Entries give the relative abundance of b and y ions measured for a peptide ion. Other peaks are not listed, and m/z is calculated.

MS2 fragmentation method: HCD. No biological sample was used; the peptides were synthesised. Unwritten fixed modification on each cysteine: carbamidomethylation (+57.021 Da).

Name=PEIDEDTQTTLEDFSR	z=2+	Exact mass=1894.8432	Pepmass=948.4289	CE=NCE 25
175.119 9 [y1]
227.103 100 [b2]
262.151 12 [y2]
340.187 54 [b3]
409.219 38 [y3]
455.214 56 [b4]
524.246 35 [y4]
584.256 19 [b5]
653.289 47 [y5]
699.283 68 [b6]
766.373 47 [y6]
867.421 48 [y7]
928.389 36 [b8]
968.468 79 [y8]
1096.527 49 [y9]
1197.575 48 [y10]
1312.602 51 [y11]
1441.644 18 [y12]
1556.671 36 [y13]

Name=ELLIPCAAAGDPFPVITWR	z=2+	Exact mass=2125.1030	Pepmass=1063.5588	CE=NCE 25
243.134 10 [b2]
356.218 38 [b3]
462.246 7 [y3]
469.302 11 [b4]
575.330 2 [y4]
771.451 8 [y6]
829.411 100 [y15(2+)]
868.460 2 [b8]
885.953 9 [y16(2+)]
1015.572 24 [y8]
1111.545 3 [b11]
1130.599 3 [y9]
1187.621 13 [y10]
1258.658 8 [y11]
1329.695 3 [y12]
1400.732 3 [y13]
1560.763 3 [y14]
1657.816 63 [y15]

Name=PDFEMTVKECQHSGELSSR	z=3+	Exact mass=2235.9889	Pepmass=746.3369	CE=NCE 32
175.119 12 [y1]
213.087 98 [b2]
349.183 9 [y3]
360.155 41 [b3]
436.715 7 [y8(2+)]
462.267 23 [y4]
489.198 49 [b4]
580.759 9 [y10(2+)]
591.310 9 [y5]
645.281 20 [y11(2+)]
648.331 41 [y6]
709.328 85 [y12(2+)]
735.363 96 [y7]
758.862 47 [y13(2+)]
809.386 100 [y14(2+)]
820.355 7 [b7]
872.422 42 [y8]
874.906 86 [y15(2+)]
939.428 52 [y16(2+)]
1012.962 68 [y17(2+)]
1070.475 56 [y18(2+)]
1365.581 7 [b11]
1417.649 11 [y12]

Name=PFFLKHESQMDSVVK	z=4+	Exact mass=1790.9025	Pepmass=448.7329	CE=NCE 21
147.113 18 [y1]
173.128 3 [y3(2+)]
216.644 10 [y4(2+)]
245.128 7 [b2]
246.181 33 [y2]
274.158 5 [y5(2+)]
329.508 5 [b8(3+)]
339.678 8 [y6(2+)]
345.250 18 [y3]
372.194 15 [b9(3+)]
392.197 5 [b3]
415.874 5 [b10(3+)]
432.282 83 [y4]
450.242 2 [b7(2+)]
454.217 77 [b11(3+)]
483.227 8 [b12(3+)]
493.758 6 [b8(2+)]
505.281 2 [b4]
516.601 5 [y13(3+)]
547.309 100 [y5]
549.273 18 [b14(3+)]
557.788 71 [b9(2+)]
565.624 9 [y14(3+)]
623.308 10 [b10(2+)]
678.349 27 [y6]
680.821 12 [b11(2+)]
724.337 12 [b12(2+)]
773.872 4 [b13(2+)]

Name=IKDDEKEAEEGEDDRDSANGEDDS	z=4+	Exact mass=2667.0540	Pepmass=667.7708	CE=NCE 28
106.050 100 [y1]
221.077 35 [y2]
242.186 29 [b2]
336.104 43 [y3]
357.213 8 [b3]
429.714 6 [b7(2+)]
465.146 4 [y4]
472.240 13 [b4]
522.168 8 [y5]
529.754 18 [b9(2+)]
587.259 13 [b15(3+)]
594.275 26 [b10(2+)]
601.283 12 [b5]
622.786 12 [b11(2+)]
625.601 10 [b16(3+)]
654.612 25 [b17(3+)]
678.291 44 [b18(3+)]
687.307 17 [b12(2+)]
716.305 80 [b19(3+)]
735.312 69 [b20(3+)]
744.820 24 [b13(2+)]
778.326 56 [b21(3+)]
802.334 9 [b14(2+)]
816.669 25 [b22(3+)]
855.011 41 [b23(3+)]
937.898 5 [b16(2+)]
981.414 9 [b17(2+)]
1016.933 39 [b18(2+)]
1058.500 5 [b9]
1073.954 20 [b19(2+)]
1102.465 29 [b20(2+)]
1166.986 6 [b21(2+)]

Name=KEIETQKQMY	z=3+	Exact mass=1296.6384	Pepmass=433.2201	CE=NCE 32
182.081 100 [y1]
258.145 10 [b2]
313.122 6 [y2]
371.229 18 [b3]
429.240 4 [b7(2+)]
493.269 11 [b8(2+)]
500.271 13 [b4]
558.790 2 [b9(2+)]
569.275 9 [y4]
601.319 8 [b5]
729.378 15 [b6]
857.473 22 [b7]

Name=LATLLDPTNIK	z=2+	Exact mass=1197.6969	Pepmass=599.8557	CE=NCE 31
147.113 15 [y1]
185.128 38 [b2]
260.197 3 [y2]
286.176 36 [b3]
286.674 2 [y5(2+)]
374.240 6 [y3]
399.260 13 [b4]
457.271 3 [y8(2+)]
475.287 4 [y4]
507.795 2 [y9(2+)]
512.344 2 [b5]
572.340 100 [y5]
627.371 2 [b6]
687.367 61 [y6]
800.451 77 [y7]
913.535 25 [y8]
1014.583 29 [y9]
1085.620 7 [y10]

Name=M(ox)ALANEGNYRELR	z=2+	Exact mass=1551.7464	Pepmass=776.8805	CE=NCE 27
175.119 37 [y1]
219.080 14 [b2]
288.203 100 [y2]
332.164 20 [b3]
417.246 5 [y3]
454.241 42 [y7(2+)]
611.302 5 [y10(2+)]
646.286 13 [b6]
667.844 7 [y11(2+)]
703.363 7 [y12(2+)]
907.474 33 [y7]
1136.515 4 [b10]
1265.558 53 [b11]
1378.642 13 [b12]

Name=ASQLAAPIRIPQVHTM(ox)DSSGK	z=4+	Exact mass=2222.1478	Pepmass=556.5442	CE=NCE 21
147.113 2 [y1]
159.076 11 [b2]
287.135 12 [b3]
378.198 2 [y4]
400.219 11 [b4]
471.256 5 [b5]
542.293 5 [b6]
561.294 24 [y15(3+)]
584.974 32 [y16(3+)]
601.777 2 [y11(2+)]
608.653 99 [y17(3+)]
646.347 100 [y18(3+)]
689.034 31 [y19(3+)]
718.044 7 [y20(3+)]
841.438 2 [y15(2+)]
912.475 3 [y17(2+)]

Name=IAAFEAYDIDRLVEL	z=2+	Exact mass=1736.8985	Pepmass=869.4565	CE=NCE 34
132.102 7 [y1]
185.128 100 [b2]
256.166 67 [b3]
261.145 4 [y2]
360.213 1 [y3]
403.234 4 [b4]
429.258 1 [y7(2+)]
532.277 4 [b5]
568.303 1 [y9(2+)]
603.314 2 [b6]
629.398 18 [y5]
633.312 3 [b11(2+)]
744.425 12 [y6]
766.377 1 [b7]
777.396 1 [y13(2+)]
857.509 23 [y7]
881.404 1 [b8]
972.536 25 [y8]
1135.599 34 [y9]
1206.636 43 [y10]
1265.616 9 [b11]
1335.679 29 [y11]
1378.700 4 [b12]
1477.769 5 [b13]
1482.747 15 [y12]
1553.785 13 [y13]
1606.811 1 [b14]
1624.822 5 [y14]